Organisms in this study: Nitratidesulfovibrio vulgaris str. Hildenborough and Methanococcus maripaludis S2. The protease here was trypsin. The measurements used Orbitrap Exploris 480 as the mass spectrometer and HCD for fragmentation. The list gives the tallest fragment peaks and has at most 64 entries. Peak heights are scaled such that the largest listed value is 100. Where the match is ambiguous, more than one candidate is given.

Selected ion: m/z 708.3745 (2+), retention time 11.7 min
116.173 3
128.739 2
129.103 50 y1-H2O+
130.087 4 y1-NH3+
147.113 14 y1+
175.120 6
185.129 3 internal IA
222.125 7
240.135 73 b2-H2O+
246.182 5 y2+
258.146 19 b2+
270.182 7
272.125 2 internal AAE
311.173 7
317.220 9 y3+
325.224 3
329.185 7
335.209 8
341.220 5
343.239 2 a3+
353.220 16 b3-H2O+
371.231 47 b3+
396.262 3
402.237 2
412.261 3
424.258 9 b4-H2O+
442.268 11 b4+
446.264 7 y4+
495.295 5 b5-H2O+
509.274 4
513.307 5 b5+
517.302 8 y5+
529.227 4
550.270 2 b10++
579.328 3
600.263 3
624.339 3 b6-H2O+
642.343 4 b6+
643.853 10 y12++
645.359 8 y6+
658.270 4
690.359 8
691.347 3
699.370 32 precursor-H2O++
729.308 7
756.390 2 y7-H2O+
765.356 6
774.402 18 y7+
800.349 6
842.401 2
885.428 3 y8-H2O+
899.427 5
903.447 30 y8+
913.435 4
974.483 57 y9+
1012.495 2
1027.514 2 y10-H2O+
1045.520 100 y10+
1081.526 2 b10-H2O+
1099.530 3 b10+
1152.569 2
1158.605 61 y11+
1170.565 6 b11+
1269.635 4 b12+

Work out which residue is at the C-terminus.
Lysine, i.e. K.

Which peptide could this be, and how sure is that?
EKIAAEEQAEAVK 99%